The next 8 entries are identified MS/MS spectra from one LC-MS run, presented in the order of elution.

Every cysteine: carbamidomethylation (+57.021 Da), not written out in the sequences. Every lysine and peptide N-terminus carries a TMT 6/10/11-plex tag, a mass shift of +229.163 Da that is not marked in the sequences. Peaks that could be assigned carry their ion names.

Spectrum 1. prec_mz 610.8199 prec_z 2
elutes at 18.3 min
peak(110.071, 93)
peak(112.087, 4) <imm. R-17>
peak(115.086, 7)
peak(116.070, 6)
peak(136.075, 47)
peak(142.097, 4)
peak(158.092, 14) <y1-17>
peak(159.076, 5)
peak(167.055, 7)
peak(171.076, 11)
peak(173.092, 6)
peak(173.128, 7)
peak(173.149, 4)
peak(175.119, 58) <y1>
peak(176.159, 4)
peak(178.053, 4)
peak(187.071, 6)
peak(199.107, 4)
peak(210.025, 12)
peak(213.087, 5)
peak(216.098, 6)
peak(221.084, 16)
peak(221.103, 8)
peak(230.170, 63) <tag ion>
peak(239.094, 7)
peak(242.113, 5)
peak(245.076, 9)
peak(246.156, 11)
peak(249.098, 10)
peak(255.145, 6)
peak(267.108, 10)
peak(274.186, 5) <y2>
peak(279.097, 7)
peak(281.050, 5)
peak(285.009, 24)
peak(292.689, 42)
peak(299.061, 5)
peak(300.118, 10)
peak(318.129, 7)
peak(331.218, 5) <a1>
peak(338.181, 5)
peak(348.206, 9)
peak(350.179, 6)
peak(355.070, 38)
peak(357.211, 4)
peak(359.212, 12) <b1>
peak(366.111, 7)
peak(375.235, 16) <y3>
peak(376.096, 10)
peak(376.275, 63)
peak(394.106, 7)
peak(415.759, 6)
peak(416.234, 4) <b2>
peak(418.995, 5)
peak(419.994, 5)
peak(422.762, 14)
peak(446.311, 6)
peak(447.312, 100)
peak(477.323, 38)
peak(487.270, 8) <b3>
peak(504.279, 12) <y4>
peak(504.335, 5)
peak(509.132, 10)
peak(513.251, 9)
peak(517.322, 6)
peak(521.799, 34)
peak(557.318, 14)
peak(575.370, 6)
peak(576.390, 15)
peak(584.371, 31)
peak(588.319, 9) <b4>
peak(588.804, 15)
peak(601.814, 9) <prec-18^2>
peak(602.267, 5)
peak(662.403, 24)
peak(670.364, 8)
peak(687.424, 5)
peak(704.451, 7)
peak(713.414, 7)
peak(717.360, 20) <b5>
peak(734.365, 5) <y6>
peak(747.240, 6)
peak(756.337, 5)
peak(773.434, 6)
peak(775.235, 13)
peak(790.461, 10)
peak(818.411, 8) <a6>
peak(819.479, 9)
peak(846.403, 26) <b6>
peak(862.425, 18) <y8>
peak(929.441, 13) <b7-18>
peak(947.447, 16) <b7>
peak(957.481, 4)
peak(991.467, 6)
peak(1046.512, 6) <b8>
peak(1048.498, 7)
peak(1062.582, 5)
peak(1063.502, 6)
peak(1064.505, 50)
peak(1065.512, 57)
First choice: EGATEETVR, almost certain, 99%
Explained intensity: 23%
Backbone bonds with an ion: 8 of 8
Source protein: Methylthioribose-1-phosphate isomerase (Mri1, Q9CQT1)

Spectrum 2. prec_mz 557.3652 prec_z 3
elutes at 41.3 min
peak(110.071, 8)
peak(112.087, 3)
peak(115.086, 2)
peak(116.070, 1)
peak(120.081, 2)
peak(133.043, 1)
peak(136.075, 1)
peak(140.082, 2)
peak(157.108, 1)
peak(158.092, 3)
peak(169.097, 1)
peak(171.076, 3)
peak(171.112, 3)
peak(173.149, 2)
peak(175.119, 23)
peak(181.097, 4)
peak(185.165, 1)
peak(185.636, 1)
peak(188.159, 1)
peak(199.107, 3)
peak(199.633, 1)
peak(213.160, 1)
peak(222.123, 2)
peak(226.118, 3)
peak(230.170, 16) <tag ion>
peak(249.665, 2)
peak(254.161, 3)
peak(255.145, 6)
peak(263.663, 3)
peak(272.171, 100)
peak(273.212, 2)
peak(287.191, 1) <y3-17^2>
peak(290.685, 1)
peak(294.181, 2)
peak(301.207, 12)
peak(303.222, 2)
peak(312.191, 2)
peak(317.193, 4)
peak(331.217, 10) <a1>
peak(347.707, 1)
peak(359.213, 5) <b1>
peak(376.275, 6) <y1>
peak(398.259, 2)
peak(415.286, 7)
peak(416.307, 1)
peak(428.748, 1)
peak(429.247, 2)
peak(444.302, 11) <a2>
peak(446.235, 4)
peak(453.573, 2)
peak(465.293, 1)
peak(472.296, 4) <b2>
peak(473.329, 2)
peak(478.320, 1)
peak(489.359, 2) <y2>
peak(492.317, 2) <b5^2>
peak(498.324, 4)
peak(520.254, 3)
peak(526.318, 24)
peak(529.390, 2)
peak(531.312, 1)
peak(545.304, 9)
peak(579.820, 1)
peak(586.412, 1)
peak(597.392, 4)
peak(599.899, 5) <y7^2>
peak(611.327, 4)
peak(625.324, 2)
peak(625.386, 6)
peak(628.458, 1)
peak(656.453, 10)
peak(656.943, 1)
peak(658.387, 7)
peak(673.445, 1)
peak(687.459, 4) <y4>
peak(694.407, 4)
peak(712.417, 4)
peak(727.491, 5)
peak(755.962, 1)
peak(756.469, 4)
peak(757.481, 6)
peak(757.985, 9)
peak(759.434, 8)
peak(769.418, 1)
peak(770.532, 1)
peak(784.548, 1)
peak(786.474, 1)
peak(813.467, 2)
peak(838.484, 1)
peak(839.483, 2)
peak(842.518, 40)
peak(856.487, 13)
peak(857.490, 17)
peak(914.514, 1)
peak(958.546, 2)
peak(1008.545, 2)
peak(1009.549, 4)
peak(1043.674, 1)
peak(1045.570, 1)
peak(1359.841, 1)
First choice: ELPGKPTIK, highly likely, 90%
Explained intensity: 12%
Backbone bonds with an ion: 5 of 8
Source protein: Myosin-binding protein C, fast-type (Mybpc2, Q5XKE0)
Probable co-eluting peptide: APQVSTPTLVEAAR, charge 3, m/z 556.99; its peaks: y1 (175.12), y3 (317.19), b2 (398.26), y4 (446.24), b3 (526.32), y5 (545.30), b4 (625.39), y6 (658.39), b5 (712.42), y7 (759.43), b6 (813.47), y8 (856.49)

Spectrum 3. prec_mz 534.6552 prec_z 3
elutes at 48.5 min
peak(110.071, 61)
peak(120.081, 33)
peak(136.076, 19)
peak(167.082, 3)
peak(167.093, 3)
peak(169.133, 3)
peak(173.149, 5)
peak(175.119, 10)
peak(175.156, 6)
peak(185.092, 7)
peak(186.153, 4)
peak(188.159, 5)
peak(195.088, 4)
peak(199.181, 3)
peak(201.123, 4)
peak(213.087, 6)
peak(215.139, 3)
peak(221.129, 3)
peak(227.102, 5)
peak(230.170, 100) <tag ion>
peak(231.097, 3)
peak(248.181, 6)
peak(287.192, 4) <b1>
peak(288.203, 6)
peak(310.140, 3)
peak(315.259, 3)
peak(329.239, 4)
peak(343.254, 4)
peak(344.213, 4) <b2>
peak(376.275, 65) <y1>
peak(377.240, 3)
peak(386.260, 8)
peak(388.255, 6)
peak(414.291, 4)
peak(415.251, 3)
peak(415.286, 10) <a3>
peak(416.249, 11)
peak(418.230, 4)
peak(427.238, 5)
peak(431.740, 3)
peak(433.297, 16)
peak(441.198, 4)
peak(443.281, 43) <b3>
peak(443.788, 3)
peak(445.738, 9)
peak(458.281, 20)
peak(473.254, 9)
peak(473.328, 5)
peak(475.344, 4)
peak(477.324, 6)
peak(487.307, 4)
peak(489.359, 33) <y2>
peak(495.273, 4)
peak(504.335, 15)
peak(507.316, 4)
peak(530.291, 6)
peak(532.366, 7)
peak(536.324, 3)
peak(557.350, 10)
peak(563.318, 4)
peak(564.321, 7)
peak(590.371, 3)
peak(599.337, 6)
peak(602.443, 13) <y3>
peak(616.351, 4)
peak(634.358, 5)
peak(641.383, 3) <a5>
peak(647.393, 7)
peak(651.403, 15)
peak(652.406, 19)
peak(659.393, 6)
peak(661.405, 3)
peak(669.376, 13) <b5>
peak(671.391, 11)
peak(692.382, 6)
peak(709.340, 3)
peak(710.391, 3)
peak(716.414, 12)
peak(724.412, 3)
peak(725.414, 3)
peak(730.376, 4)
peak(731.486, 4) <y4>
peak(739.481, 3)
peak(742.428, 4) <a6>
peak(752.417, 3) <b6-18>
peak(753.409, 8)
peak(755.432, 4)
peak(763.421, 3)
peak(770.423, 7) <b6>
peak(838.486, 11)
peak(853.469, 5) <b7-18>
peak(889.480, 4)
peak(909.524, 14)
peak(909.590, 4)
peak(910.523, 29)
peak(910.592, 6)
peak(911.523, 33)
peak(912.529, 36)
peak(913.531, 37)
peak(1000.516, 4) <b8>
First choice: GGVPETTELLK, almost certain, 99%
Explained intensity: 31%
Backbone bonds with an ion: 9 of 10
Source protein: Aldehyde dehydrogenase, dimeric NADP-preferring (Aldh3a1, P47739)

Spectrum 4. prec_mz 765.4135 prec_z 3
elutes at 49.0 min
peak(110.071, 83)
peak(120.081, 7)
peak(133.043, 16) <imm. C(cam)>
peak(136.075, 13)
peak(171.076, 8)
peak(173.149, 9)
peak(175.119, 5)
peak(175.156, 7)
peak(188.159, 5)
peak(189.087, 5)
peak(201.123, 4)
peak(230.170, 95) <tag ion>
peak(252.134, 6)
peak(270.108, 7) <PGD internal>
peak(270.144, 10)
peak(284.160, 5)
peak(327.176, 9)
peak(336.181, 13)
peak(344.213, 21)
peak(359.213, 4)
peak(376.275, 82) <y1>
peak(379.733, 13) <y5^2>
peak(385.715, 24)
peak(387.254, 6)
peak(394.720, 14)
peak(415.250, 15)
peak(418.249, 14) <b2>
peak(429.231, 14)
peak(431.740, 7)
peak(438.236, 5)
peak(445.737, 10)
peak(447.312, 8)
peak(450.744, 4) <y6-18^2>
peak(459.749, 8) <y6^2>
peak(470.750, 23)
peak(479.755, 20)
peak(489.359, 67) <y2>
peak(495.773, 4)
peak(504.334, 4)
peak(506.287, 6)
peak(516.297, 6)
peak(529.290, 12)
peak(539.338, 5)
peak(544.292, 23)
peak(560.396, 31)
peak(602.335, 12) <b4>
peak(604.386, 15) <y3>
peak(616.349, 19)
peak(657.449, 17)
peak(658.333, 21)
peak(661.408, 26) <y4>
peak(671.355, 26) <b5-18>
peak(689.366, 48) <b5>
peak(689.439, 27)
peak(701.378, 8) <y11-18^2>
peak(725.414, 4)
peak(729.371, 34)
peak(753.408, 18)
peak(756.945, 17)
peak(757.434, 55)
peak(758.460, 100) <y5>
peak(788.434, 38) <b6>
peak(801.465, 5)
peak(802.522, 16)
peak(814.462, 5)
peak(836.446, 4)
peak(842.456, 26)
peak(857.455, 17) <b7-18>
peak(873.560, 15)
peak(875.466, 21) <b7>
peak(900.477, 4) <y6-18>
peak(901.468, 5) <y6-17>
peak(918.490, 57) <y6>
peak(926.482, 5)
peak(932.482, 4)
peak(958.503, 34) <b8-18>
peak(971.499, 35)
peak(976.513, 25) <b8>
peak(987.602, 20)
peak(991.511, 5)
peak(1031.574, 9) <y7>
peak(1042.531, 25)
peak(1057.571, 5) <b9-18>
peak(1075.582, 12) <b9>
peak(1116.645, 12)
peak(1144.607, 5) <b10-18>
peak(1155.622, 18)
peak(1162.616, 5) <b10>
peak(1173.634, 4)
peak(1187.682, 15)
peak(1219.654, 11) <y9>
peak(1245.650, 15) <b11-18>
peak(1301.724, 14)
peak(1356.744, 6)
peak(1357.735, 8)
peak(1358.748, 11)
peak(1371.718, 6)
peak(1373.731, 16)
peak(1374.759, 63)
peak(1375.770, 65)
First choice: STPSSVSTVSTICPGDLK, almost certain, 99%
Explained intensity: 43%
Backbone bonds with an ion: 15 of 17
Source protein: PDZ and LIM domain protein 3 (Pdlim3, A0A1B0GSX6)
Probable co-eluting peptide: NAENAIEALK, charge 2, m/z 765.95; its peaks: b2 (415.25), b3 (544.29), y3 (560.40), b4 (658.33), y4 (689.44), b5 (729.37), y5 (802.52), b6 (842.46), y6 (873.56), b7 (971.50), y7 (987.60), b8 (1042.53), y8 (1116.65), b9 (1155.62), y9 (1187.68)

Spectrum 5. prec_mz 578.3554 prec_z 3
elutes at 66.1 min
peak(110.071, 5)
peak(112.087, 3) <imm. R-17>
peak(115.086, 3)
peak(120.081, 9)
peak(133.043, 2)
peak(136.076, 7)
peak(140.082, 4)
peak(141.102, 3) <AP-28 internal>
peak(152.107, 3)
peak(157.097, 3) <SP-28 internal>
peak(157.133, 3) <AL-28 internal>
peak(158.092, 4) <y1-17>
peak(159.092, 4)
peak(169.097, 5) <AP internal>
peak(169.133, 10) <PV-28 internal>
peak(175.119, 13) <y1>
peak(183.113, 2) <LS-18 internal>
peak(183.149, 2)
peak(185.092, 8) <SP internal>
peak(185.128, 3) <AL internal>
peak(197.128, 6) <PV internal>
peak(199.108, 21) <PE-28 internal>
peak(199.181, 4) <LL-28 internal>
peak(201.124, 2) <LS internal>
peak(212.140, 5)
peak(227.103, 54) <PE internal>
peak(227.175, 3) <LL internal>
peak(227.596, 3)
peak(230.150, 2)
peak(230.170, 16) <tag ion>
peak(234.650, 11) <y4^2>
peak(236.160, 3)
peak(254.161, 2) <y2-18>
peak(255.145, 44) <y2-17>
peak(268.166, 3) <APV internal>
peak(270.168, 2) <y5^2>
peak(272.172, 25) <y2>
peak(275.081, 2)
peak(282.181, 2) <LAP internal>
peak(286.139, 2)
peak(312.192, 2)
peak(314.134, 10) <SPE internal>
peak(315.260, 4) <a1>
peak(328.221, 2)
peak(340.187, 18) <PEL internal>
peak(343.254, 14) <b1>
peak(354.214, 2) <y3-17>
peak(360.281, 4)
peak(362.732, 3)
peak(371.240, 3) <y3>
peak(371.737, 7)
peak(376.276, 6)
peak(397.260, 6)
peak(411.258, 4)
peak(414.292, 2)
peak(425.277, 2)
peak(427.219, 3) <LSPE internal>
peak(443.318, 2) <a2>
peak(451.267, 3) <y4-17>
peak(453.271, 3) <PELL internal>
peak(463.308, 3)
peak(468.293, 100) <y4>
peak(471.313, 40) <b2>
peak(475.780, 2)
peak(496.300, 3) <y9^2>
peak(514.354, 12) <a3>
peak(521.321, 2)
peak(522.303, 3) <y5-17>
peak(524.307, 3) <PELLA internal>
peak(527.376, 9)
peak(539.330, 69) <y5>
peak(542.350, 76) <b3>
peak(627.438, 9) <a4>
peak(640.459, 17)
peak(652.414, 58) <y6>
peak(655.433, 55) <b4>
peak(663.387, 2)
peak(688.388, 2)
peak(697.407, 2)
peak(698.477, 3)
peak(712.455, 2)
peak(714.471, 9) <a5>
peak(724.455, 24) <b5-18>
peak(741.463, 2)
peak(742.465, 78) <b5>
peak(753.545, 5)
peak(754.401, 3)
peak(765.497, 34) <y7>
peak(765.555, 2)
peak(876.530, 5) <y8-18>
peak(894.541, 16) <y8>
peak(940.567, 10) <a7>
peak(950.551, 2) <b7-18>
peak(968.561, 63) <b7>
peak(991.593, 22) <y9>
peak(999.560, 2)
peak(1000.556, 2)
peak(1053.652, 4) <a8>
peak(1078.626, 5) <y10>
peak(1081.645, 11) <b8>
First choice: LQALSPELLAPVPR, almost certain, 99%
Explained intensity: 87%
Backbone bonds with an ion: 13 of 13
Source protein: Leucine-rich HEV glycoprotein (Lrg1, Q91XL1)

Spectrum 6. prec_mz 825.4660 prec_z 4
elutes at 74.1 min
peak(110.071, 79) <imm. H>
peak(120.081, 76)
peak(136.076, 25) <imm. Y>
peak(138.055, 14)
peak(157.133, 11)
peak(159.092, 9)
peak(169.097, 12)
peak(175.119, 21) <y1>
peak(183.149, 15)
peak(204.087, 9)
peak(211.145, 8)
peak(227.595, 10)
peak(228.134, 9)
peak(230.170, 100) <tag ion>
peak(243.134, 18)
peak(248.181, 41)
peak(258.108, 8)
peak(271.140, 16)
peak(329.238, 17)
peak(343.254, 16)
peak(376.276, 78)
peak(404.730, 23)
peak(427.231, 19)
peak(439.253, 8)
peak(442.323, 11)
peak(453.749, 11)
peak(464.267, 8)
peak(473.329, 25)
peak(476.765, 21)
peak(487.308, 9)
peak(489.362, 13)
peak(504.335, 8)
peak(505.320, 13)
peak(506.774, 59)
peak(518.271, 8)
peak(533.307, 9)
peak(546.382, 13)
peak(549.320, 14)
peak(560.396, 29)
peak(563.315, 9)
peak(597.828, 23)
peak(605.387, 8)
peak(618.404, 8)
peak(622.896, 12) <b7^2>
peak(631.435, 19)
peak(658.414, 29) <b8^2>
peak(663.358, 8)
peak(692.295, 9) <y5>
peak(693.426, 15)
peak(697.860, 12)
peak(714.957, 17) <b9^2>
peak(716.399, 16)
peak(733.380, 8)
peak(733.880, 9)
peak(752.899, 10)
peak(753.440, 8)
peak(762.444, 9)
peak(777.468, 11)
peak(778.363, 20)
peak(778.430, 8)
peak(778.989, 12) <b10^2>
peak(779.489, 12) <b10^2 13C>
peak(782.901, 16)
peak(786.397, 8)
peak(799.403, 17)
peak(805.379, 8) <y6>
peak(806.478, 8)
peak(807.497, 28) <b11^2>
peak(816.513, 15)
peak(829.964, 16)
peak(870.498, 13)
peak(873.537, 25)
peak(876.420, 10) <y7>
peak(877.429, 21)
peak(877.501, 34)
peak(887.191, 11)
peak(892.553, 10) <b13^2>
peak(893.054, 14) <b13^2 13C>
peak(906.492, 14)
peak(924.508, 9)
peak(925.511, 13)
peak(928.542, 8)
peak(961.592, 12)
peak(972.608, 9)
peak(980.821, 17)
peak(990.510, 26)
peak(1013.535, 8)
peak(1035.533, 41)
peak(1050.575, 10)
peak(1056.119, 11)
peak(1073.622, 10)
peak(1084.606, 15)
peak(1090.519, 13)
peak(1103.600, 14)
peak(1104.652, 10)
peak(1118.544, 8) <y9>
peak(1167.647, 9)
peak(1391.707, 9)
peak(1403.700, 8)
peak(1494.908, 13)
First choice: YQKPVVAAIQGVALGGGLELALGCHYR, highly likely, 90%
Explained intensity: 23%
Backbone bonds with an ion: 11 of 26
Source protein: Peroxisomal bifunctional enzyme (Ehhadh, Q9DBM2)

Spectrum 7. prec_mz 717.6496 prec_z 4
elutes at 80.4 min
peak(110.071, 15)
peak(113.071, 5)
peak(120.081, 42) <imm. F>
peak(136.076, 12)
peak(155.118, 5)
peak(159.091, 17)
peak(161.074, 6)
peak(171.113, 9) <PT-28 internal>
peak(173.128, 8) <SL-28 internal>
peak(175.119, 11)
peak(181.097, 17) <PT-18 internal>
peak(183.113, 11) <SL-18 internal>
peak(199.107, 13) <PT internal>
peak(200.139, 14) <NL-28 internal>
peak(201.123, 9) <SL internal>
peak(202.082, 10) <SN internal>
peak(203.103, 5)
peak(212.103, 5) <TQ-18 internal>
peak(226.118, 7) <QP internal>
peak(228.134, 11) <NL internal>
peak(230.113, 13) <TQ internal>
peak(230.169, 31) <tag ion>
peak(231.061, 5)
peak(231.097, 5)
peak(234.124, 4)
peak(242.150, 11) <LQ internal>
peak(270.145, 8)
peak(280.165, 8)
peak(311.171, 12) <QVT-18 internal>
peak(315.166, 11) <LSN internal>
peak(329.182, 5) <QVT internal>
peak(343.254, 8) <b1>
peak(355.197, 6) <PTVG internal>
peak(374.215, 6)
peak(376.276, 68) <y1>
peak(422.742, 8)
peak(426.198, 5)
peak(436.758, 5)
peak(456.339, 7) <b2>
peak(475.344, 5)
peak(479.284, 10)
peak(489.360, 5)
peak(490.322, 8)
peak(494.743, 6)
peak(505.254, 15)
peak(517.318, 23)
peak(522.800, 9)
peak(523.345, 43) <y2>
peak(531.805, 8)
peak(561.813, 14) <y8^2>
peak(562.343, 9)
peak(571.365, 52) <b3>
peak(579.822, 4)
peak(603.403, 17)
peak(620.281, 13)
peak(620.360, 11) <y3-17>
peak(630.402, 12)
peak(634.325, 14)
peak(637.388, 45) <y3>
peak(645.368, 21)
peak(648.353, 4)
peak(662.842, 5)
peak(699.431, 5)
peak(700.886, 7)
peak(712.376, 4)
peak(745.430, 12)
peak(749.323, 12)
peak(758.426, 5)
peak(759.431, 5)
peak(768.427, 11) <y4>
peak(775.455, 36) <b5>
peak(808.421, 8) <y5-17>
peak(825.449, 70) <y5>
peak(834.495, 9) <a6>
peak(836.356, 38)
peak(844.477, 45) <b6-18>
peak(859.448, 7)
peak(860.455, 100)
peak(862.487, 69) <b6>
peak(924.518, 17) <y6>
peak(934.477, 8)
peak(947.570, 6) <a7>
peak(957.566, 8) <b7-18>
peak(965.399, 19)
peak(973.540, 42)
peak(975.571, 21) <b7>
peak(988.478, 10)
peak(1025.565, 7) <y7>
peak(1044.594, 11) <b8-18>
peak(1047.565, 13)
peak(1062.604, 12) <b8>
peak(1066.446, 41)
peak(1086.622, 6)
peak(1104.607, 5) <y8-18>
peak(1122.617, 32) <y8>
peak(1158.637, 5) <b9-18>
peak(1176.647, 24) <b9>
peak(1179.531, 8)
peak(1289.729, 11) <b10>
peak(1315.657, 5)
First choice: LLDFGSLSNLQVTQPTVGMNFK, almost certain, 99%
Explained intensity: 57%
Backbone bonds with an ion: 17 of 21
Source protein: Small ribosomal subunit protein eS17 (Rps17, P63276)
Probable co-eluting peptide: SSLLDDLLTESEDMAQR, charge 3, m/z 718.03; its peaks: y1 (175.12), y3 (374.22), y4 (505.25), b3 (517.32), y5 (620.28), b4 (630.40), b5 (745.43), y6 (749.32), y7 (836.36), b6 (860.46), y8 (965.40), b7 (973.54), y9 (1066.45), b8 (1086.62), y10 (1179.53)

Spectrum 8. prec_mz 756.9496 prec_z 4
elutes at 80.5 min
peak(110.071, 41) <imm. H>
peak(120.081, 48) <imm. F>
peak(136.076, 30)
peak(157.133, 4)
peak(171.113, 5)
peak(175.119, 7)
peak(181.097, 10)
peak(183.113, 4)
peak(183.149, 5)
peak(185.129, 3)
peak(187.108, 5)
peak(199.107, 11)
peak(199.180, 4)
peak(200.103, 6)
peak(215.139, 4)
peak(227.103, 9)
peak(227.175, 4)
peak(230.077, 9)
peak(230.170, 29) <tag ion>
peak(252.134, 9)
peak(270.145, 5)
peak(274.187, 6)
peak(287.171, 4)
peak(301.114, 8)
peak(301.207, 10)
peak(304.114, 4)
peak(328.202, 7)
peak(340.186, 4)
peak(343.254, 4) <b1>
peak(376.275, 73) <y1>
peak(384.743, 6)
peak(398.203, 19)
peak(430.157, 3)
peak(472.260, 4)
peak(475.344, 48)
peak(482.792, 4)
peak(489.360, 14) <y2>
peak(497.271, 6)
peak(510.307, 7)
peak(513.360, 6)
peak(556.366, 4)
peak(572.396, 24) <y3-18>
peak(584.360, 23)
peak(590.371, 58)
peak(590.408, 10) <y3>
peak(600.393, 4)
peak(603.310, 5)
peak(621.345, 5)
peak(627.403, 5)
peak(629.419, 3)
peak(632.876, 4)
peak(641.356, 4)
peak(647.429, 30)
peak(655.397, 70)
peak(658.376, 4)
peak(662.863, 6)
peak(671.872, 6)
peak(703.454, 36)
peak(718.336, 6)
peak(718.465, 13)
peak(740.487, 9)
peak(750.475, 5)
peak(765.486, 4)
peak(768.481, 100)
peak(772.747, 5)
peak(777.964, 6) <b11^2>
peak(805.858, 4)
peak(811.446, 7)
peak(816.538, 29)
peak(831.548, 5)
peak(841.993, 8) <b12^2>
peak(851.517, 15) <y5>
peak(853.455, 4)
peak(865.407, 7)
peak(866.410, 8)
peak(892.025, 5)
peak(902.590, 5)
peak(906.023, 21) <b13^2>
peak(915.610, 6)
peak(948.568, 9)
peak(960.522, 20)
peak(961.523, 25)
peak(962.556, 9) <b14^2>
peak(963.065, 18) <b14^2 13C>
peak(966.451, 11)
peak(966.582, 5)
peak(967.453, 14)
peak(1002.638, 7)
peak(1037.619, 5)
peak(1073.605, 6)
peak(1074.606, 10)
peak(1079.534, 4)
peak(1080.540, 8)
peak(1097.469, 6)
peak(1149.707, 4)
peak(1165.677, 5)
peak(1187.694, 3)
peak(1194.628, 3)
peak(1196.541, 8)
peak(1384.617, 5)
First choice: LIQQFLTLRPDQQLHIFNTLK, highly likely, 90%
Explained intensity: 26%
Backbone bonds with an ion: 9 of 20
Source protein: Phosphatidate cytidylyltransferase 2 (Cds2, Q99L43)

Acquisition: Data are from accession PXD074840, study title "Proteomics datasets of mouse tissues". The sample was sourced from Mus musculus. Tissue-resolved proteome and N-glycoproteome atlas of adult male and female C57BL/6N mice across many tissues. Each tissue was analysed as a TMT 11-plex set of five males and five females plus a pooled reference. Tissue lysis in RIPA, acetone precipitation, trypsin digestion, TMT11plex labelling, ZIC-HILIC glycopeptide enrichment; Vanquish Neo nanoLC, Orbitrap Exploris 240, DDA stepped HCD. The sample: strain: C57BL/6N; sex: male and female mixed in TMT set. Digestion was done with trypsin. Setup: Orbitrap Exploris 240, HCD.